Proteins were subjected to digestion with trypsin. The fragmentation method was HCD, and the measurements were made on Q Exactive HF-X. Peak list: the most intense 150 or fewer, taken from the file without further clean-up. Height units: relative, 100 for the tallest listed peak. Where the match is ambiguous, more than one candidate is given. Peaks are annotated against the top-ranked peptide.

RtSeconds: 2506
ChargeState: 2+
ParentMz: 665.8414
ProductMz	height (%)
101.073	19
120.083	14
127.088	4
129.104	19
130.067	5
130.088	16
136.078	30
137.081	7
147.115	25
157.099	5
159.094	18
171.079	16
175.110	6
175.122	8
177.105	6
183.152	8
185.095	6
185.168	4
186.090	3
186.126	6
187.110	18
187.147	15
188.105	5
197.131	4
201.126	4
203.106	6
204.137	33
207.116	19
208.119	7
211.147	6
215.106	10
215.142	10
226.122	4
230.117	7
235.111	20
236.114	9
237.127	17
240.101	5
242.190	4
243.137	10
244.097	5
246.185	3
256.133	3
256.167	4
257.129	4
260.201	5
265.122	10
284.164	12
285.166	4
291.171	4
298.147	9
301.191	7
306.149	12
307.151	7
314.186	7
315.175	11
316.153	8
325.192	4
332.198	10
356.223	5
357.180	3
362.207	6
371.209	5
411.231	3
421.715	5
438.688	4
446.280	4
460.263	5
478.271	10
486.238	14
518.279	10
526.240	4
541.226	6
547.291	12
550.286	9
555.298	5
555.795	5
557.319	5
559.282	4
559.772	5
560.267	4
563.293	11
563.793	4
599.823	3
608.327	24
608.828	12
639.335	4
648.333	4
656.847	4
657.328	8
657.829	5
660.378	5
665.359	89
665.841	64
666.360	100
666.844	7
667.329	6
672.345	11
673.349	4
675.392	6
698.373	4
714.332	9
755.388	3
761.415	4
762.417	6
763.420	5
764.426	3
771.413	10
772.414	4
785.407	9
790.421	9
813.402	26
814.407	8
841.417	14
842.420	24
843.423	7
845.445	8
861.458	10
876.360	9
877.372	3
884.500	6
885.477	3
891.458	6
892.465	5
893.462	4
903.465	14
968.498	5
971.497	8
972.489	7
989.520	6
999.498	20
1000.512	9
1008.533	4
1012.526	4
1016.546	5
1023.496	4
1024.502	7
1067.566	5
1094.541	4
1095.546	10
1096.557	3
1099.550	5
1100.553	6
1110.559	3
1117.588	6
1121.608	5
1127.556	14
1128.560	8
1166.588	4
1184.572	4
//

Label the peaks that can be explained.
y1 +K: 147.12
y2 +G: 204.14
y3 +Q: 332.20
y4 +W: 518.28
y7 +PMV: 845.45
y10 2+ +VRD: 608.33
b2 +DV: 215.11
b3 +R: 371.21
b4 +D: 486.24
b6 +PM: 714.33
b7 +V: 813.40
b9 +WQ: 1127.56
b10 +G: 1184.57
y1-H2O: 129.10
y1-NH3: 130.09
y2-H2O: 186.13
y3-H2O: 314.19
y9-NH3: 1099.55
a2: 187.11
a7: 785.41
prec-NH3 2+: 657.33
prec 2+: 665.84
Imm-Q: 101.07
Imm-W: 159.09
y10 2+ M+1: 608.83
prec-NH3 2+ M+1: 657.83
b7 M+1: 814.41
y9-NH3 M+1: 1100.55
b9 M+1: 1128.56

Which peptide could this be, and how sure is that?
{"DVRDPMVWQGK": 0.99}
Probable second peptide in the scan: TYVNVNYPYAK, charge 2, m/z 666.34; its peaks: b2 265.12, y4 478.27, y6 755.39, y8 968.50, y9 1067.57